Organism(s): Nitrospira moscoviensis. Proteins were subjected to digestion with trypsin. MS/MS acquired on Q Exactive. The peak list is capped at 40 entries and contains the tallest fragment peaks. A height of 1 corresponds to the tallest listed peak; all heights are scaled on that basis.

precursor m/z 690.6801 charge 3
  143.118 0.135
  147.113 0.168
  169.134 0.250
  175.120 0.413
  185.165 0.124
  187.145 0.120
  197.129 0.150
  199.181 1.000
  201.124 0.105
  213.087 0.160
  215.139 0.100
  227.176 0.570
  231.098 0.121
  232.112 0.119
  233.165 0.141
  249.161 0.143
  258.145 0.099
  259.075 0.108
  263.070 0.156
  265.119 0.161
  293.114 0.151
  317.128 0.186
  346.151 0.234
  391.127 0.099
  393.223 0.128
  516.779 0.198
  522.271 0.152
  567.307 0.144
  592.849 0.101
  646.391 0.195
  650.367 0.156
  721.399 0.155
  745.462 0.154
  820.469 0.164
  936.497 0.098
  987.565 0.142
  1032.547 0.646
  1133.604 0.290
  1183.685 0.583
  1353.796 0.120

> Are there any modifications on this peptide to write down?
Yes (oxidation on M5).

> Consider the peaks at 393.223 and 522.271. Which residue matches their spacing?
The gap equals 129.048 and corresponds to glutamate (E), which has a residue mass of 129.043.

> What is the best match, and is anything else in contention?
ILYEM[+15.9949]DGVTPDVAKEAFR
Assignment confidence: confident

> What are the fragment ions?
175.120 = y(1), 393.223 = y(3), 522.271 = y(4), 650.367 = y(5), 721.399 = y(6), 820.469 = y(7), 1032.547 = y(9), 516.779 = y(9)++, 1133.604 = y(10), 567.307 = y(10)++, 227.176 = b(2), 199.181 = a(2), 201.124 = internal-VT, 213.087 = internal-PD, 258.145 = internal-KE, 263.070 = internal-M[+15.9949]D, 265.119 = internal-YE-CO, 293.114 = internal-YE

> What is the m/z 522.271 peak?
The m/z 522.271 peak is y(4), meaning the last 4 residues (EAFR), charge 1+.

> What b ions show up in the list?
b2.

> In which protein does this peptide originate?
Large ribosomal subunit protein uL16 (rplP, A0A0K2G9J2), residues 102 to 119.